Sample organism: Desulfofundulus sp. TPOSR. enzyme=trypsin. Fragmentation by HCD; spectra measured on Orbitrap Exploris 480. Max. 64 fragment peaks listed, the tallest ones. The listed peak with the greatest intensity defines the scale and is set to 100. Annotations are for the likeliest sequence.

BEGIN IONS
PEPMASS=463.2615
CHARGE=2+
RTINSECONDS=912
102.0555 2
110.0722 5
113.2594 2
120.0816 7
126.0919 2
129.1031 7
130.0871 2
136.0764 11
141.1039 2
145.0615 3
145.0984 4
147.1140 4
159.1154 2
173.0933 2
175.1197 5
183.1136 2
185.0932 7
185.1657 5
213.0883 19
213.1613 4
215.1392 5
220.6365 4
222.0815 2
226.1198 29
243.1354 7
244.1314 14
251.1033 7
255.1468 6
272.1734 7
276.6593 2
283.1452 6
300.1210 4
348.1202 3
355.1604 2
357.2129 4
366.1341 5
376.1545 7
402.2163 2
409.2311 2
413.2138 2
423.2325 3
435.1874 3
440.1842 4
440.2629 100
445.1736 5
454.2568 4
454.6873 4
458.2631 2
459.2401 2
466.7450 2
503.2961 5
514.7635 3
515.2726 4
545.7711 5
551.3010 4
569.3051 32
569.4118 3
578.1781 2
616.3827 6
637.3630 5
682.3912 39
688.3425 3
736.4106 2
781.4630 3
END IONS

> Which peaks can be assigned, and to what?
* 175.12 = y1 +R
* 272.17 = y2 +P
* 440.26 = y4 +PA
* 220.64 = y4++
* 569.31 = y5 +E
* 682.39 = y6 +L
* 781.46 = y7 +V
* 145.06 = b2 +GS
* 244.13 = b3 +V
* 357.21 = b4 +L
* 255.15 = y2-NH3
* 423.23 = y4-NH3
* 551.30 = y5-H2O
* 226.12 = b3-H2O
* 454.26 = precursor-H2O++
* 185.17 = internal-VL-CO
* 213.16 = internal-VL
* 215.14 = internal-LE-CO
* 243.14 = internal-LE
* 102.06 = imm E

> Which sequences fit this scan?
GSVLEPAPR [99%]

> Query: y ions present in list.
y1, y2, y4, y5, y6 and y7.

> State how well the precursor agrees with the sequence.
Calc. m/z 463.2587, error +6.0 ppm.

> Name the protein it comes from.
Copper amine oxidase N-terminal domain-containing protein (SAMN02745219_02176, A0A1M6I0Y8, Desulfofundulus thermosubterraneus), residues 313 to 321.

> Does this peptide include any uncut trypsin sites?
Missed cleavages: none.